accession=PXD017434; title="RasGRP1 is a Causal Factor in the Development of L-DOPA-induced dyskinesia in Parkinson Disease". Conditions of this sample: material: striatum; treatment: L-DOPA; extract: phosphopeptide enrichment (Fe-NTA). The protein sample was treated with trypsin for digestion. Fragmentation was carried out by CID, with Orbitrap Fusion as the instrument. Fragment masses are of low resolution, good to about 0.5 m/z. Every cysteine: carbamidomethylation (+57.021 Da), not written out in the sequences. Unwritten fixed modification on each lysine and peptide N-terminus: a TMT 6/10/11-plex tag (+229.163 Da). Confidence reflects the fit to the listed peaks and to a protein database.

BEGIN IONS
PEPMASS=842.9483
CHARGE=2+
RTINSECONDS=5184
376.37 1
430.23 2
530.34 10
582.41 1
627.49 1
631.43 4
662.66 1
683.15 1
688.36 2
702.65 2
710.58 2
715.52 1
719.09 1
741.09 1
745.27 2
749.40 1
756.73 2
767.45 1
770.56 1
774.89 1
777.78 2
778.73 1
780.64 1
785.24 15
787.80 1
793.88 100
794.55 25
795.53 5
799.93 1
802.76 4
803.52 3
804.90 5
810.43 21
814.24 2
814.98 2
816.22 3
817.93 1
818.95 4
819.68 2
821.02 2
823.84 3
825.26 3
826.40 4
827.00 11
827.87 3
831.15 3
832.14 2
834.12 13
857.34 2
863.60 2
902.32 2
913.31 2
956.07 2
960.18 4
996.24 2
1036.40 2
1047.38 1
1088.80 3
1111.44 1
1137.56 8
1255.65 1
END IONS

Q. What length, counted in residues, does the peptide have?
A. Number of residues: 11.

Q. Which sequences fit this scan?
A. TVS(+79.97)QESLTPGK (0.90) or TVSQES(+79.97)LTPGK (0.05)

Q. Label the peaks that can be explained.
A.
530.34 → y3
631.43 → y4
793.88 → parent-H3PO4++
826.40 → a5
834.12 → parent-H2O++
1088.80 → y8
1137.56 → b8-H2O

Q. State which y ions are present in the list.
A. y3, y4 and y8.

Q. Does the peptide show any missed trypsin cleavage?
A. None.

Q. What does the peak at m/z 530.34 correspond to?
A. You are looking at y3 at m/z 530.34, which corresponds to the last 3 residues (PGK), charge 1+.